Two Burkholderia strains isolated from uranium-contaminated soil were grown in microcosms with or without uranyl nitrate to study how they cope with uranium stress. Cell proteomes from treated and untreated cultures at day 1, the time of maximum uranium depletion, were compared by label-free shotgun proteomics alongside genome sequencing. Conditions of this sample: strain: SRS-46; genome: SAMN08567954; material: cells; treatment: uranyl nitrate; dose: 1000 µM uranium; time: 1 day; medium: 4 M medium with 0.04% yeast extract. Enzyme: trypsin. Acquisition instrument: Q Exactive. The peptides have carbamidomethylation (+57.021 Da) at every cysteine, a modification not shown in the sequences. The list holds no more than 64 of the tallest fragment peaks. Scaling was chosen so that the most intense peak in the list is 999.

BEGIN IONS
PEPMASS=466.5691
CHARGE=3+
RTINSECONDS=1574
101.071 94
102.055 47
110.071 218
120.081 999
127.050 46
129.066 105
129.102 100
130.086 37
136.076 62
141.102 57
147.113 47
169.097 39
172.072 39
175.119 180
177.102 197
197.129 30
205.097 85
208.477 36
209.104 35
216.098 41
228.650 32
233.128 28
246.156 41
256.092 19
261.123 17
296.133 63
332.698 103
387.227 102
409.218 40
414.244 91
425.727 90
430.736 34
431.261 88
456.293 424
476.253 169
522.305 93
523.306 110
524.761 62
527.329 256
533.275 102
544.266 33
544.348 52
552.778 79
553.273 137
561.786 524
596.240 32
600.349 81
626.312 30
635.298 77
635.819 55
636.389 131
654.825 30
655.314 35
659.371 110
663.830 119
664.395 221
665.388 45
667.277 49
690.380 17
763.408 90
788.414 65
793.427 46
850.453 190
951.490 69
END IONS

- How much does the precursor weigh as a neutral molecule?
  Result 1396.685 Da; calc: (m/z − 1.00728) × 3.

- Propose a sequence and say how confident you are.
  {"AGFGNTGEHAPIAR": 0.99}

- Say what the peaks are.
  175.119 y1; 246.156 y2; 456.293 y4; 228.650 y4 2+; 527.329 y5; 332.698 y6 2+; 793.427 y7; 850.453 y8; 425.727 y8 2+; 476.253 y9 2+; 533.275 y10 2+; 561.786 y11 2+; 663.830 y13 2+; 129.066 b2; 524.761 y10-NH3 2+; 552.778 y11-H2O 2+; 553.273 y11-NH3 2+; 626.312 y12-H2O 2+; 654.825 y13-H2O 2+; 655.314 y13-NH3 2+; 101.071 a2; 141.102 AP-CO internal; 169.097 AP internal; 172.072 GN internal; 177.102 GF-CO internal; 205.097 GF internal; 209.104 HA internal; 216.098 NT internal; 102.055 imm. E; 110.071 imm. H; 120.081 imm. F

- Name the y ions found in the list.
  y1, y2, y4, y5, y6, y7, y8, y9, y10, y11 and y13.

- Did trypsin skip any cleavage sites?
  No.

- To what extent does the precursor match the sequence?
  The calculated m/z comes out at 466.5689, for an error of +0.5 ppm.